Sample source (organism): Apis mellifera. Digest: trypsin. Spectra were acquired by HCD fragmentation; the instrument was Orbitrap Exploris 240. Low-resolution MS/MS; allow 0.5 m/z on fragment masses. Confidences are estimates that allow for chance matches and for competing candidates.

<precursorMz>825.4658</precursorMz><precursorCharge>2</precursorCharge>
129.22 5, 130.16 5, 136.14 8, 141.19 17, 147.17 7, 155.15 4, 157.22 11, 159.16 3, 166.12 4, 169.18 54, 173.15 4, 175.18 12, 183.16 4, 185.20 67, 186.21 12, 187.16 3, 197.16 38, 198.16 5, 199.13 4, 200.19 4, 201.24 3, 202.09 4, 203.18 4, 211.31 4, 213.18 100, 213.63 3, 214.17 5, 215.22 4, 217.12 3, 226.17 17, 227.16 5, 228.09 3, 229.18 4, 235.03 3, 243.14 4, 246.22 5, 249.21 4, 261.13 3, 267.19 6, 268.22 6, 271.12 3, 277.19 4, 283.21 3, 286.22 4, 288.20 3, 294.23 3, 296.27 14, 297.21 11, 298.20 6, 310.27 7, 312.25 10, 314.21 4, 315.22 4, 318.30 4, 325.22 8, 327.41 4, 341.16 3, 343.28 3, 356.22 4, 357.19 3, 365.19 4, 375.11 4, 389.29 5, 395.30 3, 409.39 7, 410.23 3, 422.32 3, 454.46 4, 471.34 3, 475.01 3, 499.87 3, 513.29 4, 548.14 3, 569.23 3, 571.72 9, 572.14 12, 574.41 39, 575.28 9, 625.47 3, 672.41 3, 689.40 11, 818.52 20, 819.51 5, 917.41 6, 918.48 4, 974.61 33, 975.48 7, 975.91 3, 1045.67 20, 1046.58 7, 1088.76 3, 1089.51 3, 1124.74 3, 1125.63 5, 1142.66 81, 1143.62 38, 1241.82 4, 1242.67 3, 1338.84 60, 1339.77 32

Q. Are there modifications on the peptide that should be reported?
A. No modifications to list.

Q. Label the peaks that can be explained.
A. 175.18 y1; 288.20 y2; 389.29 y3; 574.41 y5; 689.40 y6; 818.52 y7; 974.61 y9; 1045.67 y10; 1142.66 y11; 572.14 y11++; 1338.84 y13; 213.18 b2; 312.25 b3; 409.39 b4; 157.22 y1-H2O; 672.41 y6-NH3; 1125.63 y11-NH3; 294.23 b3-H2O; 185.20 a2; 575.28 y5 13C; 819.51 y7 13C; 975.48 y9 13C; 1046.58 y10 13C; 1143.62 y11 13C; 1339.77 y13 13C

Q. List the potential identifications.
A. VIVPVPAGVEDGQTIR
Match confidence: 99%

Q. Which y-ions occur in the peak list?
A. y1, y2, y3, y5, y6, y7, y9, y10, y11 and y13.

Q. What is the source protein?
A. DnaJ homolog l(2)tid, mitochondrial (LOC411359, A0A7M7KYZ0), residues 314 to 329.